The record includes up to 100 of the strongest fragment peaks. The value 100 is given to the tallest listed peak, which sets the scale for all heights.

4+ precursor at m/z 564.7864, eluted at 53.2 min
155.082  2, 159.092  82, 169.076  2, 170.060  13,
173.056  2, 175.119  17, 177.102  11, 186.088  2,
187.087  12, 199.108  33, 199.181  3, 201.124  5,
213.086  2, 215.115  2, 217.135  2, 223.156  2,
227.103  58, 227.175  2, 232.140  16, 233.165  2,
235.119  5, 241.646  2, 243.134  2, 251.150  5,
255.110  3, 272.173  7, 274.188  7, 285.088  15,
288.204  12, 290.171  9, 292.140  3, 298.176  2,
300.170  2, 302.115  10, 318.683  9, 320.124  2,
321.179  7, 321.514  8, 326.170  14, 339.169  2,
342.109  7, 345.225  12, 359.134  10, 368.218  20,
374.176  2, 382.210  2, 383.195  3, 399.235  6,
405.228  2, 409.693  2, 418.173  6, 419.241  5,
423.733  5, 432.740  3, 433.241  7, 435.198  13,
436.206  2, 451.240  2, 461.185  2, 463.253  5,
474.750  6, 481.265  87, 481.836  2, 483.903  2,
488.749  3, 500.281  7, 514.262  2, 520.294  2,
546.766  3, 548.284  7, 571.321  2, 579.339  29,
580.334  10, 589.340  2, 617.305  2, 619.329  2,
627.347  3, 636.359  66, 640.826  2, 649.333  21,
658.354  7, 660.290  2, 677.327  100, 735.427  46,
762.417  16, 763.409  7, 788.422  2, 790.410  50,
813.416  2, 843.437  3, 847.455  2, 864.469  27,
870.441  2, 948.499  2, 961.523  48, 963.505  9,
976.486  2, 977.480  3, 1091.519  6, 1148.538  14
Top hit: YDRLEIWDGFPEVGPHIGR (0.99)
Monoisotopic mass: 2255.1124 Da
Explained intensity: 81%
Organism: Mus musculus
Measured neutral mass: 2255.116 Da
Stretches of unproven order: Y1-R3
Fragment assignments: int(GP) = 155.08, immonium W = 159.09, int(DG) = 173.06, y1 = 175.12, int(PE-CO) = 199.11, y2-NH3 = 215.12, int(HI-CO) = 223.16, int(PE) = 227.10, y2 = 232.14, int(PH) = 235.12, y4++ = 241.65, int(LE) = 243.13, int(HI) = 251.15, y5++ = 290.17, int(GPH) = 292.14, int(IW) = 300.17, int(WD) = 302.12, y6++ = 318.68, int(DGF) = 320.12, y9+++ = 321.18, y9+++ 13C = 321.51, int(PEV) = 326.17, b5++ = 339.17, y3 = 345.23, int(WDG) = 359.13, y7++ = 368.22, int(PEVG) = 383.20, int(RLE) = 399.24, int(GPHI) = 405.23, b3-NH3 = 418.17, y8-H2O++ = 423.73, y8++ = 432.74, b3 = 435.20, y9++ = 481.27, b7++ = 488.75, int(DRLE) = 514.26, b4 = 548.28, y5 = 579.34, int(PEVGPH) = 617.31, y6-NH3 = 619.33, y6 = 636.36, y12++ = 640.83, a5 = 649.33, b5 = 677.33, y7 = 735.43, a6 = 762.42, b6 = 790.41, y8 = 864.47, a7 = 948.50, y9 = 961.52, b7 = 976.49, b8 = 1091.52, b9 = 1148.54

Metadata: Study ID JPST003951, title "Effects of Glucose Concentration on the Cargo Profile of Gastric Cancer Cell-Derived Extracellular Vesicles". Organism of origin: Mus musculus. Recorded for this sample: strain: GAN-KP gastric cancer cells; material: extracellular vesicles from conditioned medium. Protease used: trypsin. What were the spectra measured on? Q Exactive.